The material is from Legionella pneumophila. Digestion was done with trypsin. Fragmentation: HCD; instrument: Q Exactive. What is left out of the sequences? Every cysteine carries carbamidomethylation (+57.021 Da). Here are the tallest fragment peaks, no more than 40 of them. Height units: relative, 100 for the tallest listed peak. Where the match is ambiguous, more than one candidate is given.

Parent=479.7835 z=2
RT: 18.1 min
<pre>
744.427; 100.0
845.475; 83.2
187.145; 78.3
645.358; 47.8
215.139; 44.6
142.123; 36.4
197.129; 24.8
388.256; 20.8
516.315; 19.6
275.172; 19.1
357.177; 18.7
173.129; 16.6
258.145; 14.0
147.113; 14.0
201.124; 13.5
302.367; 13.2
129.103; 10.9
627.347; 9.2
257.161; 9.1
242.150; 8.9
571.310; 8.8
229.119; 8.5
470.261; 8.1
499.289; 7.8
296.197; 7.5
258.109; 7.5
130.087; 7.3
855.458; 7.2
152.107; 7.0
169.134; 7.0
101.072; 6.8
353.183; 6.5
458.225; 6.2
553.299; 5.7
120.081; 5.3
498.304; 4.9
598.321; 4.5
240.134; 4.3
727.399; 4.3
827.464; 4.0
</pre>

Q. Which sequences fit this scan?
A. ITVEQLQK
Match probability: 98%

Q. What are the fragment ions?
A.
| m/z | ion |
|---|---|
| 101.07 | Imm-Q |
| 129.10 | y1-H2O |
| 130.09 | y1-NH3 |
| 147.11 | y1 |
| 173.13 | TV-CO internal |
| 187.15 | a2 |
| 197.13 | b2-H2O |
| 201.12 | TV internal |
| 215.14 | b2 |
| 229.12 | VE internal |
| 242.15 | QL internal |
| 257.16 | y2-H2O |
| 258.11 | EQ internal |
| 258.15 | y2-NH3 |
| 275.17 | y2 |
| 296.20 | b3-H2O |
| 357.18 | VEQ internal |
| 388.26 | y3 |
| 458.23 | TVEQ internal |
| 470.26 | VEQL internal |
| 498.30 | y4-H2O |
| 499.29 | y4-NH3 |
| 516.32 | y4 |
| 553.30 | b5-H2O |
| 571.31 | b5 |
| 627.35 | y5-H2O |
| 645.36 | y5 |
| 727.40 | y6-NH3 |
| 744.43 | y6 |
| 827.46 | y7-H2O |
| 845.48 | y7 |

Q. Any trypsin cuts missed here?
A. None present.

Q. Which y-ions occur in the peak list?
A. y1, y2, y3, y4, y5, y6 and y7.

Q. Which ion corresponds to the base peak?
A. m/z 744.427 is identified as y6, representing the last 6 residues (VEQLQK), charge 1+.

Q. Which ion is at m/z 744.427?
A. The m/z 744.427 peak is y6, meaning the last 6 residues (VEQLQK), charge 1+.